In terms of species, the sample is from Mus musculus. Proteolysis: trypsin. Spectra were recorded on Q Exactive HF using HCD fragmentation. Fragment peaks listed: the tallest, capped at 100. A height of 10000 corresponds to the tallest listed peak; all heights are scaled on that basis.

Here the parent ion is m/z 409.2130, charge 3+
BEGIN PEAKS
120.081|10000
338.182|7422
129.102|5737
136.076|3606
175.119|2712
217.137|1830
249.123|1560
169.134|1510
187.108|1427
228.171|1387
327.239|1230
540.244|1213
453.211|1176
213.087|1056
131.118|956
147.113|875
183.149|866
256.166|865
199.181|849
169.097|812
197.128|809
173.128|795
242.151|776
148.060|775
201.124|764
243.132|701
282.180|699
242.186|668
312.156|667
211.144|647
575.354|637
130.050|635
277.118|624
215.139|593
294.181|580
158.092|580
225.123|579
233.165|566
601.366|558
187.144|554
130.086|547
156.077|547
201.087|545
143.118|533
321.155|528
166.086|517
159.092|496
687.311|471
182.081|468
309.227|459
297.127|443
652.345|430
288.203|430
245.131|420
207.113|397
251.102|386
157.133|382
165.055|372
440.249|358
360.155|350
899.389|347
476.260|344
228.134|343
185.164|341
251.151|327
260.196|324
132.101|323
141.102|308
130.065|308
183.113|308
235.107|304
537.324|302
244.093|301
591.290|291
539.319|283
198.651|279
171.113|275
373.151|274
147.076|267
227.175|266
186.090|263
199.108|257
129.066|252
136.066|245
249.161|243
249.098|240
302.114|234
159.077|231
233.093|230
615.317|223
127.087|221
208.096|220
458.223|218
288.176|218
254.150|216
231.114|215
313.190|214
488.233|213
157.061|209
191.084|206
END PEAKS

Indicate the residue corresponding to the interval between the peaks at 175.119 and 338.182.
The spacing of 163.063 matches tyrosine (Y), whose residue mass is 163.063.

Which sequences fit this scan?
{"VKVPDFSDYR": 0.99}

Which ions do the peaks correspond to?
175.12 y1
338.18 y2
453.21 y3
540.24 y4
687.31 y5
899.39 y7
228.17 b2
327.24 b3
539.32 b5
158.09 y1-NH3
321.16 y2-NH3
211.14 b2-NH3
309.23 b3-H2O
169.13 int. VP-CO
197.13 int. VP
207.11 int. FS-CO
213.09 int. PD
235.11 int. FS
312.16 int. VPD
360.16 int. PDF
440.25 int. KVPD
120.08 imm. F
136.08 imm. Y

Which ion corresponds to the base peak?
The annotation at m/z 120.081 is imm. F, which stands for the immonium ion of phenylalanine.

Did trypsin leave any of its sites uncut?
Yes: after K2 (1 in all).

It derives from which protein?
Cytochrome b-c1 complex subunit Rieske, mitochondrial (Uqcrfs1, Q9CR68), residues 83 to 92.